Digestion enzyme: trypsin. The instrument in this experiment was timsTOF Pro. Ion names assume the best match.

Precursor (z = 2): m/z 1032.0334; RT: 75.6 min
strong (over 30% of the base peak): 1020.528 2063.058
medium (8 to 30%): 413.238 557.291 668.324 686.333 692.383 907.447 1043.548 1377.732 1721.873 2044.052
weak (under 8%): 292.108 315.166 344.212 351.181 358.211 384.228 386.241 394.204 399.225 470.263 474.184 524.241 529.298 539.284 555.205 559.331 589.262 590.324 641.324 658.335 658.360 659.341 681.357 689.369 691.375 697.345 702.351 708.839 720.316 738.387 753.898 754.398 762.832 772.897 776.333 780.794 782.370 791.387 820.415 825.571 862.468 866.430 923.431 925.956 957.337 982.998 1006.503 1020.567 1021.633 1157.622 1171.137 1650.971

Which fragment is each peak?
590.32 = y5, 691.38 = y6, 820.42 = y7, 907.45 = y8, 1020.53 = y9, 1377.73 = y12, 689.37 = y12^2, 753.90 = y13^2, 1721.87 = y16, 925.96 = y17^2, 413.24 = b4, 470.26 = b5, 557.29 = b6, 686.33 = b7, 1043.55 = b10, 539.28 = b6-18, 668.32 = b7-18, 529.30 = a6, 658.34 = a7, 2063.06 = parent, 358.21 = int PFI

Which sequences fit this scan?
#1 VLEAGSEPFIISETQLSSR | 99%

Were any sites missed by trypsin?
Missed cleavages: none.

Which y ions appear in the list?
y5, y6, y7, y8, y9, y12, y13, y16 and y17.

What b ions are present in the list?
b4, b5, b6, b7 and b10.